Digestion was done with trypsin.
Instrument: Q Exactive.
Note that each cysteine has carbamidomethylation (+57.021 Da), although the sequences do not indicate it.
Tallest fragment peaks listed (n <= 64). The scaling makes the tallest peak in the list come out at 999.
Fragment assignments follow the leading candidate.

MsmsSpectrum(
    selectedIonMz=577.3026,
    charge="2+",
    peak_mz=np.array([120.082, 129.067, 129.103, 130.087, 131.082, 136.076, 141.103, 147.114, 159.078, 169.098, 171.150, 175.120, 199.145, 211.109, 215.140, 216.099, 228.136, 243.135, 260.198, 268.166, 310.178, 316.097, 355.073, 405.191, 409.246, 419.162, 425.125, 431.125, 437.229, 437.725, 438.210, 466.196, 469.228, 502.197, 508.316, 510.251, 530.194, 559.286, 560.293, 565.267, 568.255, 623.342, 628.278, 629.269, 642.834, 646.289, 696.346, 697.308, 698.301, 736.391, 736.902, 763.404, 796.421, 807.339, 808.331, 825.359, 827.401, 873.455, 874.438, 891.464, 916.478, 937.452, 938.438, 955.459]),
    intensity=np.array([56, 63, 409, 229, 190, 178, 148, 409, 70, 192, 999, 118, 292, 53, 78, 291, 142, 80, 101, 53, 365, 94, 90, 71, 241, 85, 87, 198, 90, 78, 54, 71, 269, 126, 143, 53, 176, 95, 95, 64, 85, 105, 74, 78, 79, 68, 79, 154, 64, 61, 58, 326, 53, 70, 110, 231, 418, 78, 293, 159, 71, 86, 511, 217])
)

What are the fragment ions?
[(147.114, "y1"), (310.178, "y2"), (409.246, "y3"), (508.316, "y4"), (623.342, "y5"), (827.401, "y7"), (955.459, "y8"), (199.145, "b2"), (646.289, "b6"), (129.103, "y1-H2O"), (130.087, "y1-NH3"), (763.404, "y7-CH4SO"), (891.464, "y8-CH4SO"), (937.452, "y8-H2O"), (938.438, "y8-NH3"), (469.228, "y8-H2O++"), (628.278, "b6-H2O"), (629.269, "b6-NH3"), (171.150, "a2"), (228.136, "internal VQ"), (419.162, "internal GM[+15.9949]DV"), (136.076, "imm(Y)")]

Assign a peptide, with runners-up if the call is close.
{"VVQGM[+15.9949]DVVYK": "99%"}

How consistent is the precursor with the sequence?
Theory gives m/z 577.2997; the error is then +5.0 ppm.

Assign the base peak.
m/z: 171.150 | Ion: a2 | Description: the first 2 residues (VV), charge 1+, minus CO

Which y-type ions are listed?
y1, y2, y3, y4, y5, y7 and y8.

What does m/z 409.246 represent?
m/z 409.246 is due to y3, that is, the last 3 residues (VYK), charge 1+.